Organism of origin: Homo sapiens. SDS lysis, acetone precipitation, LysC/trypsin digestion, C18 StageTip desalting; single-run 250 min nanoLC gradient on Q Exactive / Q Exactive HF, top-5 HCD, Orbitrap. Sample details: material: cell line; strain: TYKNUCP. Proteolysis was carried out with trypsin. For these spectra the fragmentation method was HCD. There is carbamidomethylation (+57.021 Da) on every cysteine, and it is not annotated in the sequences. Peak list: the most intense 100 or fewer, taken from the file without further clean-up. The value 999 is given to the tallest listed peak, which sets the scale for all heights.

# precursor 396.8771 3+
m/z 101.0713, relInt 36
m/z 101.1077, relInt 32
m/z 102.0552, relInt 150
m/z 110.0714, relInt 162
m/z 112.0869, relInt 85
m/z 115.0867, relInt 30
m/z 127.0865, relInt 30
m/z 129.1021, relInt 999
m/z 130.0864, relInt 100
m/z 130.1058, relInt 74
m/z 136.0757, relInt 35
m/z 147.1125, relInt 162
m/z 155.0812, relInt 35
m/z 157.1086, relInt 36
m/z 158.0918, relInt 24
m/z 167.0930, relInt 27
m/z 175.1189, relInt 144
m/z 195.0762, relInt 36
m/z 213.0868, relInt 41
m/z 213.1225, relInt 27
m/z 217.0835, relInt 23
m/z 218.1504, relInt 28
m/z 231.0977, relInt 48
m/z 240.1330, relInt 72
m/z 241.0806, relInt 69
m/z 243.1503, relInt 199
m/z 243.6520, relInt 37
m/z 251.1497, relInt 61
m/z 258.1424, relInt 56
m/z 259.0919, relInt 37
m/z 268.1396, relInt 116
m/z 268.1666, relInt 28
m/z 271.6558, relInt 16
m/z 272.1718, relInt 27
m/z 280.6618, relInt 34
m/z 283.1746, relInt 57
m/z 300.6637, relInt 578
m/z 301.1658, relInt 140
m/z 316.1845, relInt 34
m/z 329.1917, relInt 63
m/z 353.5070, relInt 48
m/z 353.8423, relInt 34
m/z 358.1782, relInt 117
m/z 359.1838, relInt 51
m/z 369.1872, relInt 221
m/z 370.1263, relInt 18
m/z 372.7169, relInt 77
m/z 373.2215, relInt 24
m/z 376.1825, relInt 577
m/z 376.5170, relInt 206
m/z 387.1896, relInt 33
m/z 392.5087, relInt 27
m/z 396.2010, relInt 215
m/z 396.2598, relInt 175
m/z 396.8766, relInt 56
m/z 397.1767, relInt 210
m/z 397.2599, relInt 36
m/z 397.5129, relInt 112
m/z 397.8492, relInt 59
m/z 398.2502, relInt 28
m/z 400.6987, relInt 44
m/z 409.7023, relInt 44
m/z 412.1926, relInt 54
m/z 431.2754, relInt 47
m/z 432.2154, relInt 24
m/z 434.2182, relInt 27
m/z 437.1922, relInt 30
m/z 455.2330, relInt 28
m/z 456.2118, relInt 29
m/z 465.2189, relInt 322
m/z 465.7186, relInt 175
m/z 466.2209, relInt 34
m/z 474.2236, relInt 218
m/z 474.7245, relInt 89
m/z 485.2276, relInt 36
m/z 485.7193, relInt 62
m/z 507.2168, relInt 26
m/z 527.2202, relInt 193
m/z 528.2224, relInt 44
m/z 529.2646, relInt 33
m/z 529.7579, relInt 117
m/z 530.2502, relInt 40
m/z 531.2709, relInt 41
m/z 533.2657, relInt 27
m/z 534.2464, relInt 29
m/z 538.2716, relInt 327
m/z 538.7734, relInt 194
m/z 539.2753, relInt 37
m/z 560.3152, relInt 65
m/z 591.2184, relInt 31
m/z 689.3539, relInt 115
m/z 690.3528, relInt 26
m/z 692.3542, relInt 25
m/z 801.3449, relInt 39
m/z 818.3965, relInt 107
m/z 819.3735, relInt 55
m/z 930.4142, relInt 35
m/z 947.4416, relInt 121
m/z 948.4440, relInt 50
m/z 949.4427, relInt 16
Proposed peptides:
1) LKEEEERQK, probability 0.99
Chemical formula: C49H85N15O19
Theoretical neutral mass: 1187.6146 Da
Mass error: -4.3 ppm
Matched intensity: 44%
Protein's organism: Homo sapiens
Residues whose order the peaks leave open: R7-Q8
Annotation:
ion	m/z
y(1)+	147.1125
y(3)+	431.2754
y(4)+	560.3152
y(4)++	280.6618
y(5)+	689.3539
y(6)+	818.3965
y(6)++	409.7023
y(7)+	947.4416
y(7)++	474.2236
y(8)++	538.2716
y(8)+++	359.1838
y(1)-H2O+	129.1021
y(1)-NH3+	130.0864
y(2)-NH3+	258.1424
y(4)-H2O++	271.6558
y(6)-H2O++	400.6987
y(7)-NH3+	930.4142
y(7)-H2O++	465.2189
y(8)-H2O++	529.2646
y(8)-NH3++	529.7579
p+++	396.8766
int(KEE)	387.1896
immonium Q	101.0713
immonium K	101.1077
immonium E	102.0552
immonium R-NH3	112.0869
y(1)-H2O+ 13C	130.1058
y(7)-H2O++ 13C	465.7186
y(7)-H2O++ 13C2	466.2209
y(7)++ 13C	474.7245
y(8)++ 13C	538.7734
y(8)++ 13C2	539.2753
y(5)+ 13C	690.3528
y(7)+ 13C	948.4440
y(7)+ 13C2	949.4427